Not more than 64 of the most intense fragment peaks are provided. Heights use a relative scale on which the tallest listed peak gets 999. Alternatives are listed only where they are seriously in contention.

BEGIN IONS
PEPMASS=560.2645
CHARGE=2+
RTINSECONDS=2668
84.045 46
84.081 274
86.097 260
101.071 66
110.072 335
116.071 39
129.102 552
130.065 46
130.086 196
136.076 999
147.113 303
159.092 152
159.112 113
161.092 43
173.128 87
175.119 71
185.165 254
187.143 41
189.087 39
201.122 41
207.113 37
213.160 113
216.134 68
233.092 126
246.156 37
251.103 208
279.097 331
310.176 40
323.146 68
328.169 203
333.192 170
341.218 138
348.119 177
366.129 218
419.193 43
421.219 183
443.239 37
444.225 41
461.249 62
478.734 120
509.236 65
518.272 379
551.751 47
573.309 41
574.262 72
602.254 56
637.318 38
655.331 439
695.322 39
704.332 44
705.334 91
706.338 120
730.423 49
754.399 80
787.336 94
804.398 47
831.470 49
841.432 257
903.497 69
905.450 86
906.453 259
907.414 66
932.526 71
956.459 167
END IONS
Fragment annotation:
ion	m/z
immonium Q-NH3	84.045
immonium K-NH3	84.081
immonium Q	101.071
immonium H	110.072
y1-H2O	129.102
y1-NH3	130.086
immonium Y	136.076
y1	147.113
immonium W	159.092
a2	251.103
b2	279.097
int HGQ	323.146
y5++	328.169
y2	333.192
b3-H2O	348.119
b3	366.129
y7++	421.219
y3-H2O	443.239
y3-NH3	444.225
y3	461.249
y8++	478.734
y4	518.272
precursor-NH3++	551.751
a5	574.262
b5	602.254
y5	655.331
y6	754.399
b7	787.336
y7	841.432
y8	956.459
Proposed sequence: YDSVHGQWK
How sure: 0.99
Theoretical neutral mass: 1118.5145 Da
Error: -0.1 ppm
Matched intensity: 70%
Cleavages seen: 8 of 8
Precursor neutral mass: 1118.514 Da

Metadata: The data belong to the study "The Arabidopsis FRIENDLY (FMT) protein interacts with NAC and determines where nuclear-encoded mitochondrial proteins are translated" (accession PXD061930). The biological source of the sample is Arabidopsis thaliana. Recorded for this sample: material: seedlings; time: 8 days growth, 6 h biotin labelling; medium: liquid medium; extract: streptavidin-purified biotinylated proteins, on-bead trypsin digest. Digestion was done with trypsin. Measured on Q Exactive Plus.